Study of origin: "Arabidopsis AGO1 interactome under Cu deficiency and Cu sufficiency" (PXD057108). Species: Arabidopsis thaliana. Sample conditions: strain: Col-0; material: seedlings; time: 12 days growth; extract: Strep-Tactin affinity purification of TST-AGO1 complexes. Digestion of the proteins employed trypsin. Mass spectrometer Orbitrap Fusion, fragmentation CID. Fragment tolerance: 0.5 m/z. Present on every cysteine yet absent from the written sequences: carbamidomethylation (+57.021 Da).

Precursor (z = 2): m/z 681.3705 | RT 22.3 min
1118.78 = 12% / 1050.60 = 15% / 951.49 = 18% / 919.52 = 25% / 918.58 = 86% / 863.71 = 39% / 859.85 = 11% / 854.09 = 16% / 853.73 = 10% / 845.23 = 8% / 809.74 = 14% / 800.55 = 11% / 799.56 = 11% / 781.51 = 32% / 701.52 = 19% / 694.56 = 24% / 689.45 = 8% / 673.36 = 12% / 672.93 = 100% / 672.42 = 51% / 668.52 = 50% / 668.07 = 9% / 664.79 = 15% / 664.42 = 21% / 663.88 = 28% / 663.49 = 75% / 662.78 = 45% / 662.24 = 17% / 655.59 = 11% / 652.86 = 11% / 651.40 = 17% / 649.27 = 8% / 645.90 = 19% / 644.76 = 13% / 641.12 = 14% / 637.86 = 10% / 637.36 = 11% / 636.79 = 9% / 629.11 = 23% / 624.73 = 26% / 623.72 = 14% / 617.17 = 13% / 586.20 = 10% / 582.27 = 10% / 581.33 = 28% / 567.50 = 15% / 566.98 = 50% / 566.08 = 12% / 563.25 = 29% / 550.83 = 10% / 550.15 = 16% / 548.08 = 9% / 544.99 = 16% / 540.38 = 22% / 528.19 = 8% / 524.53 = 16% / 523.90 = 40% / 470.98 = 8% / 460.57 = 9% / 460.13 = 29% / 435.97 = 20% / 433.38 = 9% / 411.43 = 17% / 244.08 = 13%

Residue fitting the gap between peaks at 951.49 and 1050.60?
gap=99.11; residue=valine (V); residue mass=99.07

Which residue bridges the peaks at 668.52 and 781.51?
The residue matching the gap of 112.99 is leucine or isoleucine (L/I), residue mass 113.08.

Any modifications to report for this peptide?
Modifications to report: none.

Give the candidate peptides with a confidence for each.
SLDKHLQEVHR
Confidence: 99%
Other candidates: -

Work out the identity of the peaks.
y3 at 411.43, y4 at 540.38, y5 at 668.52, y6 at 781.51, y7 at 918.58, y8^2 at 523.90, b5 at 581.33, b6 at 694.56, b8 at 951.49, b9 at 1050.60, y5-NH3 at 651.40, prec-H2O^2 at 672.42, b5 M+1 at 582.27, y7 M+1 at 919.52